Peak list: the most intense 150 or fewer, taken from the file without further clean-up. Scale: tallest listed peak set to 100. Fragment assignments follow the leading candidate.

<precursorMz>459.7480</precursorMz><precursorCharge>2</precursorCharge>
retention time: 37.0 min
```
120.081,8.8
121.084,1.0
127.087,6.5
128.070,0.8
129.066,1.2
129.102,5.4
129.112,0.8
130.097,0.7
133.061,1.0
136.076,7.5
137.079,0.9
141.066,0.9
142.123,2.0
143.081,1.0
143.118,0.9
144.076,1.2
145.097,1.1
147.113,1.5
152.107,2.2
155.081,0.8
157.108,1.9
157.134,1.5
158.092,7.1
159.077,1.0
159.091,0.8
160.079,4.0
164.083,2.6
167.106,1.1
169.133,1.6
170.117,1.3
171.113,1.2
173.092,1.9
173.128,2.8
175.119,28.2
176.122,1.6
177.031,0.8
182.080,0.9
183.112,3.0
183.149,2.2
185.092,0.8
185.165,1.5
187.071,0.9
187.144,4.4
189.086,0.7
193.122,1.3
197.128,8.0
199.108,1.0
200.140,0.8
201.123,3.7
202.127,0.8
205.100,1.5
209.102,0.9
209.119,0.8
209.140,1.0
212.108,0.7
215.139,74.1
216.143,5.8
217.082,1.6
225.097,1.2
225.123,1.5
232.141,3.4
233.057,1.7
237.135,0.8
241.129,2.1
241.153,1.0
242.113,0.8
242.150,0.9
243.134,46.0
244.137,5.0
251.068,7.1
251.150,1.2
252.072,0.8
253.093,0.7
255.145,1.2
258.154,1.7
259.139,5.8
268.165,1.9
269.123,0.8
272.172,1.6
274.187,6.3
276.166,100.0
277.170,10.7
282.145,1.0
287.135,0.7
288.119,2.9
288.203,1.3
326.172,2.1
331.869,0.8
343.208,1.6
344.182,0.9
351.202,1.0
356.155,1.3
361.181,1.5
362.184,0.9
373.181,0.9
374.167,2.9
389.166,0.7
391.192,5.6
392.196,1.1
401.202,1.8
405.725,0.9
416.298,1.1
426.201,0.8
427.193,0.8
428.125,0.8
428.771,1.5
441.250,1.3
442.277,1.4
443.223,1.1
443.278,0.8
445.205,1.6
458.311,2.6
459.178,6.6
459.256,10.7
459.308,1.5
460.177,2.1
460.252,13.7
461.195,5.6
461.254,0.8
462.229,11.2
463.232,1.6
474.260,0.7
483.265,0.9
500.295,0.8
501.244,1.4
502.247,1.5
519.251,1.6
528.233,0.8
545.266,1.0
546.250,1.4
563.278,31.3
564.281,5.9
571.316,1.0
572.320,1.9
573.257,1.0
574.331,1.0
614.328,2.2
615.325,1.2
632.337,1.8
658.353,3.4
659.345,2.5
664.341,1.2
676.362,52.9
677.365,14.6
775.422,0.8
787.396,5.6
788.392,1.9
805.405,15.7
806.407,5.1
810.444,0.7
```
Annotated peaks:
129.112,imm R
145.097,int TA-CO
155.081,int TA-H2O
157.108,y1-H2O
158.092,y1-NH3
159.077,int AD-CO
173.092,int TA
175.119,y1
176.122,y1 M+1
187.071,int AD
189.086,int DT-CO
215.139,a2
216.143,a2 M+1
217.082,int DT
225.123,b2-H2O
243.134,b2
244.137,b2 M+1
258.154,y2-H2O
259.139,y2-NH3
276.166,y2
277.170,y2 M+1
282.145,y5^2+
288.119,int TAD
326.172,int ELT-H2O
344.182,int ELT
373.181,y3-H2O
374.167,y3-NH3
389.166,int TADT
391.192,y3
392.196,y3 M+1
401.202,int LTAD
445.205,y4-NH3
462.229,y4
463.232,y4 M+1
545.266,y5-H2O
546.250,y5-NH3
563.278,y5
564.281,y5 M+1
658.353,y6-H2O
676.362,y6
677.365,y6 M+1
787.396,y7-H2O
788.392,y7-H2O M+1
805.405,y7
806.407,y7 M+1
Best hit: LELTADTR
Reliability: 99%
Modifications: none; Precursor error: -0.4 ppm; Explained intensity: 69%; Bonds covered: 7 of 7; Residues the ladder does not order: none

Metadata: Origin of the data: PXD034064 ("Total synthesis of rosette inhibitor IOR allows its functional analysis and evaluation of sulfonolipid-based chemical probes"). Peptides were generated by digestion with trypsin.